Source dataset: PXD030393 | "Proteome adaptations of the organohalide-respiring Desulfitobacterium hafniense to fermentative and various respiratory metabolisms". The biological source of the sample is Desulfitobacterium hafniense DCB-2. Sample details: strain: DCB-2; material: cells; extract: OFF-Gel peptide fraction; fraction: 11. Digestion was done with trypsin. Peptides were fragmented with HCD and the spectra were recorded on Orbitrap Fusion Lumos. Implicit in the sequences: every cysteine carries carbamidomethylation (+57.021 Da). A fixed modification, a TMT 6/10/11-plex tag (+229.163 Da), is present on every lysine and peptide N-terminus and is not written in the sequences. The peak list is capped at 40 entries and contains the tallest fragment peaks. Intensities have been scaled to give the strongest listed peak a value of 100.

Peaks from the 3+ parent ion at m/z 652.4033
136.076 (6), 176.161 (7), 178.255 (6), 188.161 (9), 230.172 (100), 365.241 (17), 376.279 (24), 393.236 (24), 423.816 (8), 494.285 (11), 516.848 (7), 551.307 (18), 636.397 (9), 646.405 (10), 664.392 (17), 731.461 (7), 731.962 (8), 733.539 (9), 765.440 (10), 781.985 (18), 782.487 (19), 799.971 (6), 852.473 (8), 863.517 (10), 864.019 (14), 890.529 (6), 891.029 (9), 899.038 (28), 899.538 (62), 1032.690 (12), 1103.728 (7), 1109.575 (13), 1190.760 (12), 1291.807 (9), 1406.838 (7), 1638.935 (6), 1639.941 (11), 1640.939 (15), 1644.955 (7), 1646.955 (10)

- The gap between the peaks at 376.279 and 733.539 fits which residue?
  Measured gap 357.260 versus residue mass 357.258: a match to lysine (K) with a TMT 6/10/11-plex tag.

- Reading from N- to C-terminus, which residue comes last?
  K, lysine.

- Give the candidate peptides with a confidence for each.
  {"YTGLTSAGELKK": 0.99}

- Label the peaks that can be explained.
  136.08 imm(Y); 230.17 cleaved tag; 365.24 a1; 376.28 y1; 393.24 b1; 423.82 y3(2+); 494.29 b2; 516.85 y5(2+); 551.31 b3; 636.40 a4; 646.41 y8(2+); 664.39 b4; 731.46 y10(2+); 731.96 y10(2+) 13C; 733.54 y2; 765.44 b5; 781.99 y11(2+); 782.49 y11(2+) 13C; 852.47 b6; 1032.69 y5; 1103.73 y6; 1109.58 b9; 1190.76 y7; 1291.81 y8

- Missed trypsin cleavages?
  Cleavage did not occur after K11; the total is 1.

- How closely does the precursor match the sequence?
  m/z (calc) = 652.3975; error = +8.8 ppm.

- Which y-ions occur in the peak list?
  y1, y2, y3, y5, y6, y7, y8, y10 and y11.

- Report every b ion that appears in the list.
  b1, b2, b3, b4, b5, b6 and b9.